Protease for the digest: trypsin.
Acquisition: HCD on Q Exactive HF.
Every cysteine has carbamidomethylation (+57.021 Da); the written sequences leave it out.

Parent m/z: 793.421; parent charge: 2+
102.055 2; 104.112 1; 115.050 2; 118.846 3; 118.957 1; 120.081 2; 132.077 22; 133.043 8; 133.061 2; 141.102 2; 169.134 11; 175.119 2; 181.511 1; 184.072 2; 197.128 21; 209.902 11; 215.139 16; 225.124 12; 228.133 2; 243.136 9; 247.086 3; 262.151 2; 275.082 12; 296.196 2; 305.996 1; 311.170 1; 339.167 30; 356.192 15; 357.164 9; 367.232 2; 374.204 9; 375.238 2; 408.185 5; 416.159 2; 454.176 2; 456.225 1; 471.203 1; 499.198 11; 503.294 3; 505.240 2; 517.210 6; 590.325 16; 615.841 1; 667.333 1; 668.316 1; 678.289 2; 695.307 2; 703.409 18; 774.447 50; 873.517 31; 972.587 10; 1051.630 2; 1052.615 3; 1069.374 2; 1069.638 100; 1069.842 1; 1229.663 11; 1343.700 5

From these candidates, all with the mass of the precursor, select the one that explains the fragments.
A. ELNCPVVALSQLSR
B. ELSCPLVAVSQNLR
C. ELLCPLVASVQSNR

A; ELNCPVVALSQLSR. The b and y ion matches total 14 for A, 3 for B and 3 for C.

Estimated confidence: almost certain
Fragment ions:
1069.638,y10
774.447,y7
873.517,y8
339.167,b3-H2O
197.128,int. PV
703.409,y6
215.139,a2
590.325,y5
225.124,b2-H2O
275.082,int. NC
1229.663,y11
169.134,int. PV-CO
499.198,b4-H2O
972.587,y9
243.136,b2
133.043,imm. C(cam)
517.210,b4
1343.700,y12
1052.615,y10-NH3
503.294,y4
247.086,int. NC-CO
175.119,y1
262.151,y2
367.232,int. PVVA
375.238,y3
296.196,int. PVV
1051.630,y10-H2O
228.133,int. LN
102.055,a1
471.203,int. NCPV
456.225,int. CPVV